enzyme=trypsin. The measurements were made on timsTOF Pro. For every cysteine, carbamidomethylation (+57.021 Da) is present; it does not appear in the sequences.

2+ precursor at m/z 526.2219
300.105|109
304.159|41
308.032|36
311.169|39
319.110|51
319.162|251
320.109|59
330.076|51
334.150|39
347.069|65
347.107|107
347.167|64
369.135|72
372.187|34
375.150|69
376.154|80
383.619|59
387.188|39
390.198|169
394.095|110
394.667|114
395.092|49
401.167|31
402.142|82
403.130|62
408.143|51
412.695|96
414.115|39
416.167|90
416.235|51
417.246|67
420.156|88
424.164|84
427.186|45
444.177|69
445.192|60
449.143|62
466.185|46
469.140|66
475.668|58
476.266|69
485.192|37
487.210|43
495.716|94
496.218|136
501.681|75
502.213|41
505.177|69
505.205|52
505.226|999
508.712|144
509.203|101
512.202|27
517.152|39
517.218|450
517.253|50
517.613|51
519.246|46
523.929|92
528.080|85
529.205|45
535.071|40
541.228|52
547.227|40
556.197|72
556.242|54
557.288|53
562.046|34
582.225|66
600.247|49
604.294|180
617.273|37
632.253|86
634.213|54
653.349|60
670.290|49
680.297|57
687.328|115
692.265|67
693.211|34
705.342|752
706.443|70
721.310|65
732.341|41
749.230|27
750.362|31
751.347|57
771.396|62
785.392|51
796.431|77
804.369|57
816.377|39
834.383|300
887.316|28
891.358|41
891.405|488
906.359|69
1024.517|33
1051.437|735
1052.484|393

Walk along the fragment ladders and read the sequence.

Neutral precursor mass: 1050.429 Da, from m/z 526.2219 at charge 2+.

y series (read from the C-terminus; start 19.018, water plus a proton):
y(n) 319.162: +300.144 = a gap of unknown composition
y(n) 390.198: +71.036 = A
y(n) 505.226: +115.028 = D
y(n) 604.294: +99.068 = V
y(n) 705.342: +101.048 = T
y(n) 834.383: +129.041 = E
y(n) 891.405: +57.022 = G
Remaining mass between the last y ion and MH+: 160.03 = C(+57.02)

These steps get as far as CGETVDA(300.144 Da), leaving the gaps open.

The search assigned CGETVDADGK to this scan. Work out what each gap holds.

300.144 = DGK (calculated 300.143)
Total: 1050.429 Da calculated, 1050.429 Da from the precursor.

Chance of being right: 0.99
Fragment ions:
- 319.110: a3
- 319.162: y3
- 372.187: y4-H2O
- 387.188: int(GETV)
- 390.198: y4
- 401.167: int(VDAD)
- 445.192: int(ETVD)
- 487.210: y5-H2O
- 505.226: y5
- 517.218: prec-H2O 2+
- 529.205: b5-H2O
- 604.294: y6
- 687.328: y7-H2O
- 705.342: y7
- 816.377: y8-H2O
- 834.383: y8
- 887.316: b9-H2O
- 891.405: y9
- 1051.437: prec